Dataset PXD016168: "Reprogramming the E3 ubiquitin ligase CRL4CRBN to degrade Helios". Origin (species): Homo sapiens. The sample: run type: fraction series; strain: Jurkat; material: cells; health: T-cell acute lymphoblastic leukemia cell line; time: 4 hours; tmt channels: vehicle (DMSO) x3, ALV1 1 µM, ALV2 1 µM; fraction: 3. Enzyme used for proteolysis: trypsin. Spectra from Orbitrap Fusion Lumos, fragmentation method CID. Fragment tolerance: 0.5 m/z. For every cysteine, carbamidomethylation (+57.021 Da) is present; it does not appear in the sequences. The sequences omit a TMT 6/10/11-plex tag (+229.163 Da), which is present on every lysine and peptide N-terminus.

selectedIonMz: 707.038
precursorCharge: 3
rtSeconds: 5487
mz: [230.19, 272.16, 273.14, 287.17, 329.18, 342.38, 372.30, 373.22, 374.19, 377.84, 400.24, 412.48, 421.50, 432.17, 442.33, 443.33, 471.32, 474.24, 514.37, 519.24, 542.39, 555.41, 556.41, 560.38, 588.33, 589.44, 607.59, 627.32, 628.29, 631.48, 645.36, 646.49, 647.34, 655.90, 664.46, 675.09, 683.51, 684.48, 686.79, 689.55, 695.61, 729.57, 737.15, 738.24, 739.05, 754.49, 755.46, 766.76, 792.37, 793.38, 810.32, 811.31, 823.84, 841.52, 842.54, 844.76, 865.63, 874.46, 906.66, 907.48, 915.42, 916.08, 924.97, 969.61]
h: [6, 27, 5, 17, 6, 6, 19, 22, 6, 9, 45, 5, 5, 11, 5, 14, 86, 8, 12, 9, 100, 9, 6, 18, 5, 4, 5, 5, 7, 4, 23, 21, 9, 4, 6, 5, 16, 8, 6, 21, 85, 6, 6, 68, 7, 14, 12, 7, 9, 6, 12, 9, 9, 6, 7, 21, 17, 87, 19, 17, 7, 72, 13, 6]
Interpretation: VLLQASQDENFGNTTPR
Assignment confidence: 0.90
Modifications: only the fixed ones
Bonds covered: 12 of 16
Residues the ladder does not order: Q4-A5, D8-N10, P16-R17
Marked peaks:
y2: 272.16
b1: 329.18
y3: 373.22
y3 isotope: 374.19
b2: 442.33
y4: 474.24
b3: 555.41
y5: 588.33
y6-18: 627.32
y6-17: 628.29
y6: 645.36
b10^2: 664.46
b4 or y12^2: 683.51
b11^2: 738.24
b5: 754.49
y7: 792.37
b13^2: 823.84
b6: 841.52
b15^2: 924.97
b7: 969.61